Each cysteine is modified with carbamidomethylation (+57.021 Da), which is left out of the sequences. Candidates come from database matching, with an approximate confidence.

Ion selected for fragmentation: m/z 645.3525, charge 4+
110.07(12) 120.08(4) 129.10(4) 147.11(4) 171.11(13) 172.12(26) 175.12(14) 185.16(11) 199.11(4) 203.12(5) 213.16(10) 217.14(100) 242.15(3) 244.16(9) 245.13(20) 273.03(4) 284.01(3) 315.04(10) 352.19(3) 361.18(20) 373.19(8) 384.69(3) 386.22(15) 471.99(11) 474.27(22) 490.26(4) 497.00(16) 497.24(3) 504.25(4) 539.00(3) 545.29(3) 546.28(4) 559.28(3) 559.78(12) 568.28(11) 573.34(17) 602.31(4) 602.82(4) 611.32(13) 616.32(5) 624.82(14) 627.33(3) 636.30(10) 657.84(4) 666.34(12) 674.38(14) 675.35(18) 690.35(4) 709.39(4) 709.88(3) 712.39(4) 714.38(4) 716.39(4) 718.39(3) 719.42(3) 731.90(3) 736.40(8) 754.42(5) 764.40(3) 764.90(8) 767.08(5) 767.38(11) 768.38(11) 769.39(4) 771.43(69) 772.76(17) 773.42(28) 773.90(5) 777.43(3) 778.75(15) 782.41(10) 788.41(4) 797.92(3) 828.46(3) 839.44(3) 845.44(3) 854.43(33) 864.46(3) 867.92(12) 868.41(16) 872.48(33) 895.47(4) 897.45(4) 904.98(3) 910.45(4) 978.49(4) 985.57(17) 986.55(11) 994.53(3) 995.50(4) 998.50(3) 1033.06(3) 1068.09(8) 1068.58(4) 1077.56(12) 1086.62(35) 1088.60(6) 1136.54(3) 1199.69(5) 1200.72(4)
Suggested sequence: MIQAAVQQRDTHLTITPTVLGER
Confidence: highly likely
PTMs: none; Formula: C110H188N34O35S; Error: +4.3 ppm; Intensity explained: 49%; Backbone bonds with an ion: 14 of 22; Protein: Sedoheptulokinase (SHPK, Q9UHJ6); Residues: 354-376; Observed mass: 2577.381 Da
Ions assigned: 110.07 imm(H); 171.11 internal AV; 175.12 y1; 185.16 internal VL-CO; 199.11 internal TP; 213.16 internal VL; 217.14 a2; 242.15 internal IQ; 245.13 b2; 361.18 y3; 373.19 b3; 386.22 y7++; 474.27 y4; 573.34 y5; 674.38 y6; 690.35 b12++; 712.39 y19+++; 719.42 y13++; 754.42 y7-NH3; 771.43 y7; 778.75 y21+++; 788.41 b14-H2O++; 845.44 b15-NH3++; 872.48 y8; 895.47 b16-H2O++; 985.57 y9; 994.53 b18-H2O++; 1068.09 y19++; 1086.62 y10; 1199.69 y11

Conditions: Biological source: Homo sapiens. Digestion protease: trypsin. Fragmentation: HCD.